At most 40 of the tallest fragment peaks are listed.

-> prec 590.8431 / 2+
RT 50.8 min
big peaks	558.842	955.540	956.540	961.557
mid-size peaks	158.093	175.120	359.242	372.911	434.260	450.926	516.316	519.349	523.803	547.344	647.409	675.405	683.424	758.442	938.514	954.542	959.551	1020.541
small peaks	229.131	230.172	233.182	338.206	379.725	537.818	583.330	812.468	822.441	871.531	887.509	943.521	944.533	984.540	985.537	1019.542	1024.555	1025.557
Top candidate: [+304.2071]-EIQM[+15.9949]LAR
Match probability: 0.99
Mods: a TMTpro tag on the N-terminus and oxidation on M4 | Molecular formula: C44[13C]7H90N12[15N]2O15S | Calculated monoisotopic mass: 1179.6606 Da | Bonds covered: 5 of 6 | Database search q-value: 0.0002 | Stretches of unproven order: L5-A6
Fragment matches: 158.093 = y1-NH3+ | 175.120 = y1+ | 229.131 = y2-NH3+ | 359.242 = y3+ | 434.260 = b1+ | 519.349 = a2+ | 547.344 = b2+ | 558.842 = precursor-CH4SO++ | 647.409 = a3+ | 675.405 = b3+ | 683.424 = y6-CH4SO+ | 758.442 = b4-CH4SO+ | 822.441 = b4+ | 871.531 = b5-CH4SO+

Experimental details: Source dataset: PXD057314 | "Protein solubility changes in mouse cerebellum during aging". Species: Mus musculus. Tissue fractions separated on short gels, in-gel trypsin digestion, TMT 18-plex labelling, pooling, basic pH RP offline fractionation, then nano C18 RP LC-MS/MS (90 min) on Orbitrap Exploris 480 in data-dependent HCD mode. The sample: run type: fraction series; material: cerebellum; fraction: 54. Proteins were proteolysed with trypsin. Setup: Orbitrap Exploris 480, HCD.